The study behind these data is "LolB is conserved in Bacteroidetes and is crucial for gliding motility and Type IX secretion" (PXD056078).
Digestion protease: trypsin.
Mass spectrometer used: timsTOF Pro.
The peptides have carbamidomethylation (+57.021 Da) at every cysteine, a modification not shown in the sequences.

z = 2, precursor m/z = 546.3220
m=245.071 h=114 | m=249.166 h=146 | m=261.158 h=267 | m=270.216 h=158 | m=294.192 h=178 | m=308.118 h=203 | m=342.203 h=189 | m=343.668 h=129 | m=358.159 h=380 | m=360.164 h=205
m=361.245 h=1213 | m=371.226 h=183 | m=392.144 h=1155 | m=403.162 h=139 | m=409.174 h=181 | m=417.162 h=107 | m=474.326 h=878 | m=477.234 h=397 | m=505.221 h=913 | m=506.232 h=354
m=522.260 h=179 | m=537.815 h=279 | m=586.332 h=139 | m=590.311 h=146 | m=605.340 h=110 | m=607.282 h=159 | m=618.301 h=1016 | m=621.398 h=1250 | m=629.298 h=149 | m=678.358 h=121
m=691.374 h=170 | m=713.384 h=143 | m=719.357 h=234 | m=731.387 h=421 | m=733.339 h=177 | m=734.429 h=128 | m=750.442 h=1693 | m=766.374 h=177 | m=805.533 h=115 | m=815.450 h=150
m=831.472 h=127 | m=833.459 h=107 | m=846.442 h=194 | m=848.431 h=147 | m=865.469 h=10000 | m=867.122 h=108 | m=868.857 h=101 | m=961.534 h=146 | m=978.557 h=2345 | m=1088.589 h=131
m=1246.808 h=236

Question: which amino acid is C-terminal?
It is lysine (K).

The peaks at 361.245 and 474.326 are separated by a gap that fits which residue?
The spacing of 113.081 matches leucine or isoleucine (L/I), whose residue mass is 113.084.

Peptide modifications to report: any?
No, none to report.

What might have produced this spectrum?
LLDEFILTK - 0.99

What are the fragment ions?
261.158,int(FI)
342.203,b3
358.159,int(LDE)
361.245,y3
392.144,int(DEF)
474.326,y4
537.815,precursor-NH3++
621.398,y5
713.384,b6-H2O
750.442,y6
865.469,y7
961.534,y8-NH3
978.557,y8

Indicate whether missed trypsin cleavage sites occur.
There are none.

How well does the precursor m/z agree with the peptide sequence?
Calculated m/z 546.3210 implies an error of +1.9 ppm.

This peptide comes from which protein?
3-oxoacyl-[acyl-carrier-protein] synthase-3 (SAMN05444388_101847, A0A1M6PZH4), residues 264 to 272.

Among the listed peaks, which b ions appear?
b3.